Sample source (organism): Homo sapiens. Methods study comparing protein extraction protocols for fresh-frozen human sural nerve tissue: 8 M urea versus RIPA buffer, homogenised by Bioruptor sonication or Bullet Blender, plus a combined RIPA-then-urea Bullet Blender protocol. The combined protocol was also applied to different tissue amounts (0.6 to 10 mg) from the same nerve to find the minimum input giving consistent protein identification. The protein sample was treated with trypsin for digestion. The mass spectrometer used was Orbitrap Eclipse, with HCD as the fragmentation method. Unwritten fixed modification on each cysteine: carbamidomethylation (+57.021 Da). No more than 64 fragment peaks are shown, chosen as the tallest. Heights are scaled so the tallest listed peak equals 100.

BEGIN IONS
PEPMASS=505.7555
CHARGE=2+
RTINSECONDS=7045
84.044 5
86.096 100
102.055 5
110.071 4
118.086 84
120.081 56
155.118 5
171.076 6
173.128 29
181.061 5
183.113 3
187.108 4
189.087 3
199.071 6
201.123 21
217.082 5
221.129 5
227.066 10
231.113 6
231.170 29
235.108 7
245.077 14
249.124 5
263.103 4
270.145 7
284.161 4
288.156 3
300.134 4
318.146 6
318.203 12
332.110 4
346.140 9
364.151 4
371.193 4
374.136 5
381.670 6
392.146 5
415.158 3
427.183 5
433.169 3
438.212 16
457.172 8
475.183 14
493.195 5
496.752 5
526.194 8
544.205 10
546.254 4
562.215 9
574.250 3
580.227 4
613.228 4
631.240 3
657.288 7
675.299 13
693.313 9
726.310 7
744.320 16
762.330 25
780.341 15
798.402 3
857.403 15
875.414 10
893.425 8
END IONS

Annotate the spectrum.
118.086  y1
231.170  y2
318.203  y3
245.077  b2
392.146  b3
493.195  b4
580.227  b5
693.313  b6
780.341  b7
893.425  b8
227.066  b2-H2O
374.136  b3-H2O
475.183  b4-H2O
562.215  b5-H2O
675.299  b6-H2O
762.330  b7-H2O
875.414  b8-H2O
102.055  a1
217.082  a2
364.151  a3
496.752  precursor-H2O^2
171.076  TS-H2O internal
173.128  SL-CO internal
183.113  SL-H2O internal
189.087  TS internal
201.123  SL internal
221.129  FT-CO internal
231.113  FT-H2O internal
235.108  DF-CO internal
249.124  FT internal
263.103  DF internal
270.145  SLS-H2O internal
288.156  SLS internal
84.044  imm. E-H2O
86.096  imm. L/I
120.081  imm. F

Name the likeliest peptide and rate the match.
#1 EDFTSLSLV (very high, 99%)

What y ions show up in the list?
y1, y2 and y3.

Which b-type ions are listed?
b2, b3, b4, b5, b6, b7 and b8.

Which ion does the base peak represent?
The ion observed at m/z 86.096 is imm. L/I. It represents the immonium ion of leucine or isoleucine.

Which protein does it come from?
Vitamin D-binding protein (GC, P02774), residues 38 to 46.